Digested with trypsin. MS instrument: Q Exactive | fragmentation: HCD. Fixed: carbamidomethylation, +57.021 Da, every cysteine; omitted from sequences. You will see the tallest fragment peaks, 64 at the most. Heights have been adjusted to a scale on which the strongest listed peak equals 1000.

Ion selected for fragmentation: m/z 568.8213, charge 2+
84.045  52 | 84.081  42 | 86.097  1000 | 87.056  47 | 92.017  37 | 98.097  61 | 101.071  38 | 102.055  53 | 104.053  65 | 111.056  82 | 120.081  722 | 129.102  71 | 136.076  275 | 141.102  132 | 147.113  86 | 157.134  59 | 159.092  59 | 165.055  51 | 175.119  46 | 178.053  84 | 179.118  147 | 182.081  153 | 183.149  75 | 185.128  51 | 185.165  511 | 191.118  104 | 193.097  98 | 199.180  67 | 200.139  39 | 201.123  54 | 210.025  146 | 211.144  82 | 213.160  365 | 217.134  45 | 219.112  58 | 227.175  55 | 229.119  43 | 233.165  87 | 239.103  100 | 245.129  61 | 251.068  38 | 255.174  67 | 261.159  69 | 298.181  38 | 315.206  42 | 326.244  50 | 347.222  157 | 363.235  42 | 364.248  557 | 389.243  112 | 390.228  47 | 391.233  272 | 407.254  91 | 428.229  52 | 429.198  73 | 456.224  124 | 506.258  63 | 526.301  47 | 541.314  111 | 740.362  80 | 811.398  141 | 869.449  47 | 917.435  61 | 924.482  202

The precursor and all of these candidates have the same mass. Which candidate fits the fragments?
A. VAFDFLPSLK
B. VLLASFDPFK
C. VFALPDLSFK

B; VLLASFDPFK. Ion matches (b and y): 1 for A, 8 for B and 1 for C.

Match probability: 99%
Ion assignments:
84.081: imm. K-NH3
86.097: imm. L/I
120.081: imm. F
129.102: y(1)-H2O
147.113: y(1)
157.134: internal-LA-CO
185.128: internal-LA
185.165: a(2)
199.180: internal-LL-CO
213.160: b(2)
217.134: internal-PF-CO
227.175: internal-LL
245.129: internal-PF
326.244: b(3)
391.233: y(3)
506.258: y(4)
740.362: y(6)
811.398: y(7)
924.482: y(8)